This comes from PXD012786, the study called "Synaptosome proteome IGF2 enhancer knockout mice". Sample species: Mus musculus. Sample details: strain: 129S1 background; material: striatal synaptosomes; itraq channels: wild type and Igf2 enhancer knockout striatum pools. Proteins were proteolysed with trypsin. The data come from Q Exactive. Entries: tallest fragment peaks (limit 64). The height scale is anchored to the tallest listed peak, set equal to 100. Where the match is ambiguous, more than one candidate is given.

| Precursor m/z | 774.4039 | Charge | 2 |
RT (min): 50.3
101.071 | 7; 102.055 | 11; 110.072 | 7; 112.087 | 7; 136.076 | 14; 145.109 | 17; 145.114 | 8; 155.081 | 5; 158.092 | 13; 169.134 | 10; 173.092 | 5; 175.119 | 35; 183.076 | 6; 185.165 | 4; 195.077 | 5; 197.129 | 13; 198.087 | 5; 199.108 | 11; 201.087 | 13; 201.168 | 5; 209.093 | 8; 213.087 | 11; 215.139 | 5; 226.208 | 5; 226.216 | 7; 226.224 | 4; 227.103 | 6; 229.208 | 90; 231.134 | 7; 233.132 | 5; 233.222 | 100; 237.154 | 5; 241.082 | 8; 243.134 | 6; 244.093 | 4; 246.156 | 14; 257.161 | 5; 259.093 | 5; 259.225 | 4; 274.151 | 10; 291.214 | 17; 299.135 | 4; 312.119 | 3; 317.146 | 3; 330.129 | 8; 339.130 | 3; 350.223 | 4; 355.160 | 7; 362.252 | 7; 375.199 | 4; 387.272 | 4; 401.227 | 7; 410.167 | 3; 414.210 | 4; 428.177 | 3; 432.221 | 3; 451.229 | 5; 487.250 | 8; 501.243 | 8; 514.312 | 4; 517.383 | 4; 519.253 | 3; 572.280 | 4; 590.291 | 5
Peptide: [iTRAQ4plex]-ETGSAIEAEELVR
Confidence: high
Close rivals: none in contention
PTMs: an iTRAQ 4-plex tag on the N-terminus
Mass error: -1.8 ppm
Intensity explained: 23%
Backbone bonds with an ion: 7 of 12
Protein match: Chondroitin sulfate proteoglycan 5 (Cspg5, Q71M36)
Residues whose order the peaks leave open: I6-E10, L11-V12
Peak annotations: 102.055 is Imm-E, 112.087 is Imm-R-NH3, 145.109 is intact tag, 158.092 is y_1-NH3, 175.119 is y_1, 246.156 is a_1, 257.161 is y_2-NH3, 274.151 is b_1, 375.199 is b_2, 387.272 is y_3, 414.210 is b_3-H2O, 432.221 is b_3, 501.243 is b_4-H2O, 519.253 is b_4, 572.280 is b_5-H2O, 590.291 is b_5